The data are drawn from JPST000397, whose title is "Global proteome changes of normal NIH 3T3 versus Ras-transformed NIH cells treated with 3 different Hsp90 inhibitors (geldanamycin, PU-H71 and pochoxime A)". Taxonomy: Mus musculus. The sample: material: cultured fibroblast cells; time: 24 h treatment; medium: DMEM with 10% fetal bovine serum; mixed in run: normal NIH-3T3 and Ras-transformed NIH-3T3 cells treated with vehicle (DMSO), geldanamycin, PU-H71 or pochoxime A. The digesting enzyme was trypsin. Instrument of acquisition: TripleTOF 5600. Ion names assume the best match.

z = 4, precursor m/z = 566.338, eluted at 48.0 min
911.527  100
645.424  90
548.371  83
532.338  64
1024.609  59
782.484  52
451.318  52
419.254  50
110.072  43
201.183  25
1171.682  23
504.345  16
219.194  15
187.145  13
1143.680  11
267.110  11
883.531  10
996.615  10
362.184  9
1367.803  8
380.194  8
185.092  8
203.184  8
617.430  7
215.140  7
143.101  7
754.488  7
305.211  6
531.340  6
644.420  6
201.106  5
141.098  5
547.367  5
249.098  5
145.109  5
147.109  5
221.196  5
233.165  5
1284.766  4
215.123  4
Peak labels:
| m/z | ion |
|---|---|
| 451.318 | y1 |
| 548.371 | y2 |
| 419.254 | b1 |
| 532.338 | b2 |
| 645.424 | b3 |
| 782.484 | b4 |
| 911.527 | b5 |
| 1024.609 | b6 |
| 1171.682 | b7 |
| 1284.766 | b8 |
| 531.340 | y2-NH3 |
| 1367.803 | b9-H2O |
| 504.345 | a2 |
| 617.430 | a3 |
| 754.488 | a4 |
| 883.531 | a5 |
| 996.615 | a6 |
| 1143.680 | a7 |
| 187.145 | int LT-CO |
| 215.140 | int LT |
| 249.098 | int HE-H2O |
| 267.110 | int HE |
| 362.184 | int IHE-H2O |
| 380.194 | int IHE |
| 110.072 | immonium H |
| 305.211 | intact tag |
Assignment: (itraq8)-NIIHELFLTTLDPK(itraq8) (confident, 99%)
Molecular formula: C91[13C]14H172N24[15N]2O28
Monoisotopic mass: 2261.3245 Da
Explained intensity: 88%
Bond coverage: 10 of 13
From protein: Acyl-coenzyme A thioesterase 9, mitochondrial (Acot9, Q9R0X4)
Organism: Mus musculus
Residues the ladder does not order: T9-D12